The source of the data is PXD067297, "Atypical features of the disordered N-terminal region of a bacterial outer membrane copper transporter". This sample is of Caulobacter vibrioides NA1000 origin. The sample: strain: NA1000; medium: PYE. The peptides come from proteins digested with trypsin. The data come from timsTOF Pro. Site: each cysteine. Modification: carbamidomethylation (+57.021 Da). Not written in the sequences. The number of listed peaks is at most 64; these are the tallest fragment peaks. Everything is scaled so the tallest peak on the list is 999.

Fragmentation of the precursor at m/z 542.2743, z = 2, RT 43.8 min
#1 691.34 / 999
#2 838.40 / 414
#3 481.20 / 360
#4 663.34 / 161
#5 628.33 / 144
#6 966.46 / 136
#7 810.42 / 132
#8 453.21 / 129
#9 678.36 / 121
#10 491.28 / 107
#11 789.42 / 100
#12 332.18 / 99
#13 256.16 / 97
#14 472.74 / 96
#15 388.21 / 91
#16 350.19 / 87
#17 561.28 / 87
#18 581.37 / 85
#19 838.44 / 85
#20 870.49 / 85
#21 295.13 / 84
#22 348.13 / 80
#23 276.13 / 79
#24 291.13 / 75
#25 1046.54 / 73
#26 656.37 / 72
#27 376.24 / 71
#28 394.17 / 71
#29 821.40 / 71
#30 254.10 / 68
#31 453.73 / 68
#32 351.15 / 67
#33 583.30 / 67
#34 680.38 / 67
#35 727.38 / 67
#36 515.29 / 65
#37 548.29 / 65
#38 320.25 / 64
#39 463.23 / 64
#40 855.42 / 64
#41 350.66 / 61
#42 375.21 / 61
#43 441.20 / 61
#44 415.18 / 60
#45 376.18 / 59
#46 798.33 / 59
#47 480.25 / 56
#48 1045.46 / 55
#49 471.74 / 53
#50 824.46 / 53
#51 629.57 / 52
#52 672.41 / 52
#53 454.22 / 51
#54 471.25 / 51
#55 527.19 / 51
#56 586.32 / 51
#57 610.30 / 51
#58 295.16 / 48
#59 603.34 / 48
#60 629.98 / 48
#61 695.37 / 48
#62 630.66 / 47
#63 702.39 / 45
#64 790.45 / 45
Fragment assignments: y3-NH3 = 376.18; a4 = 453.21; b4 = 481.20; y5-NH3 = 586.32; y5 = 603.34; a6 = 663.34; b6 = 691.34; b7 = 838.40; b8 = 966.46
Leading candidate: DLDHPIFQV
Estimated confidence: fairly high, 95%
Chemical formula: C50H74N12O15 | Theoretical neutral mass: 1082.5397 Da | Precursor error: -5.2 ppm | Explained intensity: 38% | Cleavages seen: 4 of 8 | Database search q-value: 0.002 | From protein: TonB dependent receptor (CCNA_03615, A0A0H3CDK2) | Residues: 318-326 | Protein's organism: Caulobacter vibrioides | Observed mass: 1082.534 Da